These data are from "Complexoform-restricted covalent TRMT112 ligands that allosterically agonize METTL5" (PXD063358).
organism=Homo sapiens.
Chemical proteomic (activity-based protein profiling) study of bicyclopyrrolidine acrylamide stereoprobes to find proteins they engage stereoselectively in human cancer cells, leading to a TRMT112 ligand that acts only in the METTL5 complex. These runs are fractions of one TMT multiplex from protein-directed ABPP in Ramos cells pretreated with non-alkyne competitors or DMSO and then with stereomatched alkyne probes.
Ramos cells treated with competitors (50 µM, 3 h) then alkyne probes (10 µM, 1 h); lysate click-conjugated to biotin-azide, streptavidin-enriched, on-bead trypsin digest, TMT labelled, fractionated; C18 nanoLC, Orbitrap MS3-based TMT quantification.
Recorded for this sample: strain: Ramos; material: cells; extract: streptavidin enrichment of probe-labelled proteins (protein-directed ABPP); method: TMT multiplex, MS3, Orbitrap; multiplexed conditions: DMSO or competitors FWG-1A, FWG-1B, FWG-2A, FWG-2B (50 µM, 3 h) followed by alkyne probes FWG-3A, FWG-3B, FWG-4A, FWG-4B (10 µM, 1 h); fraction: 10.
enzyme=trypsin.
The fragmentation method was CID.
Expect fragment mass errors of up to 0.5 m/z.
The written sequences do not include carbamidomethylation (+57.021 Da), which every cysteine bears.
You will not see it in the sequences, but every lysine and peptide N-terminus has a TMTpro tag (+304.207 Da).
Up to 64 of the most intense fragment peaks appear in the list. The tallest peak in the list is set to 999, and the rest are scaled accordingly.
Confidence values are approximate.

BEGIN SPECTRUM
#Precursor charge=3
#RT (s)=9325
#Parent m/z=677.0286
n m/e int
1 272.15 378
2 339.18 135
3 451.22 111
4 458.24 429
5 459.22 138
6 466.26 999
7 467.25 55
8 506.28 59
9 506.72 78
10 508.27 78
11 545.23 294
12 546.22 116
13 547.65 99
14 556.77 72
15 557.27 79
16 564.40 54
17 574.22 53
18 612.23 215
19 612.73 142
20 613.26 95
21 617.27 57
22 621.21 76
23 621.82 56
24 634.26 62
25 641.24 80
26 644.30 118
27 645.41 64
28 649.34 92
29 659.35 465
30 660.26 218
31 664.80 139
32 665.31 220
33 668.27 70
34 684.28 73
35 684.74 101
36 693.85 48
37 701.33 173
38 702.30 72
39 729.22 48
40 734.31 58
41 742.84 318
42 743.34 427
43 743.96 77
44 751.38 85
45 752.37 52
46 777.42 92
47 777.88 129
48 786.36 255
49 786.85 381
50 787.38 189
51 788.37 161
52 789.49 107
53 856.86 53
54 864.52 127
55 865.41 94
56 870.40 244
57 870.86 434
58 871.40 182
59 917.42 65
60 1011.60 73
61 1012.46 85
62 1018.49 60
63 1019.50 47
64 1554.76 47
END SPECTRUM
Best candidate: AIFDLFTESGVSWPR, confident, 99%
Elemental formula: C89[13C]7H142N20[15N]2O26
Protein match: NLR family CARD domain-containing protein 3 (NLRC3, Q7RTR2)
Position in protein: 474-488
Organism: Homo sapiens
Neutral mass: 2028.064 Da
Order not fixed by the main ion series: A1-D4, P14-R15
Peak labels: 272.15 y2 +PR; 458.24 y3 +W; 545.23 y4 +S; 644.30 y5 +V; 701.33 y6 +G; 917.42 y8 +ES; 1018.49 y9 +T; 751.38 b4; 864.52 b5 +L; 1011.60 b6 +F; 506.28 b6^2; 557.27 b7^2 +T; 621.21 b8^2 +E; 665.31 b9^2 +S; 693.85 b10^2 +G; 743.34 b11^2 +V; 786.85 b12^2 +S; 574.22 y10-H2O^2; 612.23 b8-H2O^2; 777.42 b12-H2O^2; 870.40 b13-H2O^2; 546.22 y4 M+1; 645.41 y5 M+1; 702.30 y6 M+1; 752.37 b4 M+1; 1019.50 y9 M+1